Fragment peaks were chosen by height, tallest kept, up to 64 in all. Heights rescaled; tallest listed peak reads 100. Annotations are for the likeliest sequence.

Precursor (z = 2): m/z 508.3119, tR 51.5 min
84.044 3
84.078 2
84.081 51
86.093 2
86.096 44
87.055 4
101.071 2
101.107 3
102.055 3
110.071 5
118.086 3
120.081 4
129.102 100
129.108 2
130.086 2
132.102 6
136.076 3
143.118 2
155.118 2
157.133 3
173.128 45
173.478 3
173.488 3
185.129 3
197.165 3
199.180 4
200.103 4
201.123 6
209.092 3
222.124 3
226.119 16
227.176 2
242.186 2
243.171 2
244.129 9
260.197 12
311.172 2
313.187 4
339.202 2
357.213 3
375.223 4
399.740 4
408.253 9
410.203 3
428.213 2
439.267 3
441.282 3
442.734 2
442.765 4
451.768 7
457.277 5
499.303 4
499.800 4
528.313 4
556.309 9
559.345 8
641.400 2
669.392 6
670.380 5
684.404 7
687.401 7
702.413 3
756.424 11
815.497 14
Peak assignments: y1+ at 132.102, y2+ at 260.197, y3+ at 375.223, y5+ at 559.345, y6+ at 687.401, y7+ at 815.497, y7++ at 408.253, b2+ at 201.123, b4+ at 457.277, b5+ at 528.313, b6+ at 641.400, b7+ at 756.424, b8++ at 442.765, y2-H2O+ at 242.186, y2-NH3+ at 243.171, y3-H2O+ at 357.213, y6-H2O+ at 669.392, y6-NH3+ at 670.380, y7-NH3++ at 399.740, b4-H2O+ at 439.267, a2+ at 173.128, prec-H2O++ at 499.303, prec-NH3++ at 499.800, internal-AL-CO at 157.133, internal-AL at 185.129, internal-QA at 200.103, internal-DK at 244.129, internal-QAL at 313.187, internal-QALD at 428.213, internal-LKQA at 441.282, Imm-Q-NH3 at 84.044, Imm-K-NH3 at 84.081, Imm-L/I at 86.096, Imm-Q at 101.071, Imm-K at 101.107
Top hit: SLKQALDKL
Reliability: 99%
Modified residues: none
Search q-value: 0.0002
Protein: Cysteine and histidine-rich domain-containing protein 1 (CHORDC1, Q9UHD1)
Protein's organism: Homo sapiens
Observed mass: 1014.609 Da
Order not fixed by the main ion series: S1-L2

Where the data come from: This one is from Homo sapiens. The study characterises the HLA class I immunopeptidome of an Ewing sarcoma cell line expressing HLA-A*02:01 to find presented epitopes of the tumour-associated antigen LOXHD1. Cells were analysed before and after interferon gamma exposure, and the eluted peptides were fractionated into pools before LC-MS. The sample: run type: fraction series; strain: SK-N-MC expressing HLA-A*02:01; material: cells; health: Ewing sarcoma; treatment: interferon gamma; dose: 100 IU/mL; time: 24 h; extract: HLA class I peptides (bb7.2 immunoprecipitation); fraction: 2. Sample preparation did not include digestion with a protease. The peptide ions were fragmented by HCD; the mass spectrometer was Orbitrap Fusion.